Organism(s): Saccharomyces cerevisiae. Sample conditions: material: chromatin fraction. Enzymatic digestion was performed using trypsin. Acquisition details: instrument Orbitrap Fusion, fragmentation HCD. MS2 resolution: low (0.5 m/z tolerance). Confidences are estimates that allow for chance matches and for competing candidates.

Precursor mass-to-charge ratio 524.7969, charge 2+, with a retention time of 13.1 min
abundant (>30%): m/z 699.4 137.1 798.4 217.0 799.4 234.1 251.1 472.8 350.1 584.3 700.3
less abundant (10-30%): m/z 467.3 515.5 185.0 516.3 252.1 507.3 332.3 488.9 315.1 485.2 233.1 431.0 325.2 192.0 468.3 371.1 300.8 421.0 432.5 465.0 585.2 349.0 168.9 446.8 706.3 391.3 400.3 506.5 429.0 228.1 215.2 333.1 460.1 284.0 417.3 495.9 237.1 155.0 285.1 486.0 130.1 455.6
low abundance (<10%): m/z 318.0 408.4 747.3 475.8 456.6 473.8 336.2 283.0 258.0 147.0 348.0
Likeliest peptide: NK(+8.01)VDVNVSR(+10.01) (99%)
Mods: a heavy SILAC label on K2 and a heavy SILAC label on R9 | Formula: C30[13C]12H75N9[15N]6O15 | Share of listed intensity explained: 40% | Order taken from the database: N1-K2, V7-S8
Peaks accounted for: 185.0 [y1]; 233.1 [b2-H2O]; 234.1 [b2-NH3]; 251.1 [b2]; 332.3 [b3-H2O]; 350.1 [b3 or y6++]; 371.1 [y3]; 485.2 [y4]; 584.3 [y5]; 585.2 [y5 M+1]; 699.4 [y6]; 700.3 [y6 M+1]; 798.4 [y7]; 799.4 [y7 M+1]